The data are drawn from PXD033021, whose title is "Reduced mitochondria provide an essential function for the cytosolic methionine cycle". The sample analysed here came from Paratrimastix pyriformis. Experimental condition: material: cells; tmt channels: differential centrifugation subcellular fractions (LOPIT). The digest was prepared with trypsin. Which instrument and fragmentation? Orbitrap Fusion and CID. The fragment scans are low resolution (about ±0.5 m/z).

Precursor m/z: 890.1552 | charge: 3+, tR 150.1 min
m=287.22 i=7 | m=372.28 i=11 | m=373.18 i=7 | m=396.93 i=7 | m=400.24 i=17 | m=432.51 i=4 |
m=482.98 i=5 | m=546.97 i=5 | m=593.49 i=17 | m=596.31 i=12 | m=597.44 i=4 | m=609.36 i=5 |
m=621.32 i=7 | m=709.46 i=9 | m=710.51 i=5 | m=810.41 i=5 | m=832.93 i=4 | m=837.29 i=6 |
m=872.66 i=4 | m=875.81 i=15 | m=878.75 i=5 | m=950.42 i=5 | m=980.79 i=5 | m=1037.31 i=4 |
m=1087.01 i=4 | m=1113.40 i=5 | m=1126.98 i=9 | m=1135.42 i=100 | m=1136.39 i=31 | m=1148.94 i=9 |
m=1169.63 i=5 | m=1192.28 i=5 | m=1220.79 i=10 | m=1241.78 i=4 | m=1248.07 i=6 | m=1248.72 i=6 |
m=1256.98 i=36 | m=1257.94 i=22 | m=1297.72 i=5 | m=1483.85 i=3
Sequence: (tmt)-GIPVITATQMLESMINNPRPTR - 0.90
Chemical formula: C112[13C]4H199N32[15N]O34S2
Precursor error: +1.3 ppm
Backbone bonds with an ion: 9 of 21
Stretches of unproven order: A7-M10, L11-E12, S13-R19, P20-R22
Peak annotations: 287.22 = b1, 372.28 = a2, 400.24 = b2, 593.49 = y10(2+), 596.31 = b4, 597.44 = b4 isotope, 609.36 = y5-NH3, 621.32 = b10(2+), 709.46 = b5, 810.41 = b6, 950.42 = y8-NH3, 1087.01 = y19(2+), 1135.42 = y20(2+), 1148.94 = b19(2+), 1241.78 = b10, 1483.85 = b12